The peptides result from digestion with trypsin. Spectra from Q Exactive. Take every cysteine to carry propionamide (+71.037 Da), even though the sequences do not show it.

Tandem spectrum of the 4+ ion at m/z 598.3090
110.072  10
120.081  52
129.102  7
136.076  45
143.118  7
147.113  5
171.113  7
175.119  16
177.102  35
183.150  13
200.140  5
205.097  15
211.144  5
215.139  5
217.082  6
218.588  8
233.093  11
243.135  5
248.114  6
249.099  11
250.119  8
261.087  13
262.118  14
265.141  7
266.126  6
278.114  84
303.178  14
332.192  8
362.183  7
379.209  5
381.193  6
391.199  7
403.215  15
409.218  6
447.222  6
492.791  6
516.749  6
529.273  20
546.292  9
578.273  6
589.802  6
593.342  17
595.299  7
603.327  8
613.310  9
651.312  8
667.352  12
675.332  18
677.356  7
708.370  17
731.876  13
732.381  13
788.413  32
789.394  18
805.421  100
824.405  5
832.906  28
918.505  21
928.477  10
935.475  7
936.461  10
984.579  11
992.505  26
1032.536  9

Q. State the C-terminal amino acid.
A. Arginine, symbol R.

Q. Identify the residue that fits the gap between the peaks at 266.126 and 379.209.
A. The gap is 113.083, which matches leucine or isoleucine (L/I), residue mass 113.084.

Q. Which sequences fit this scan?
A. QHLFSISDEQLRPYFPEQR
Estimated probability: 90%
Next best: nothing close

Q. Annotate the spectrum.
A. 120.081 -> immonium F | 136.076 -> immonium Y | 832.906 -> y13(2+) | 529.273 -> y4 | 789.394 -> y12(2+) | 175.119 -> y1 | 303.178 -> y2 | 732.381 -> y11(2+) isotope | 731.876 -> y11(2+) | 667.352 -> y10(2+) | 249.099 -> b2-NH3 | 936.461 -> y7 | 110.072 -> immonium H | 613.310 -> b5 | 603.327 -> y9(2+) | 595.299 -> b5-H2O | 362.183 -> b3-NH3 | 265.141 -> y4(2+) | 248.114 -> b2-H2O | 266.126 -> b2 | 379.209 -> b3

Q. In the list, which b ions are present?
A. b2, b3 and b5.

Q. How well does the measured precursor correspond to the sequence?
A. The computed m/z is 598.3026; the error is therefore +10.6 ppm.

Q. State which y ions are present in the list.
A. y1, y2, y4, y7, y9, y10, y11, y12 and y13.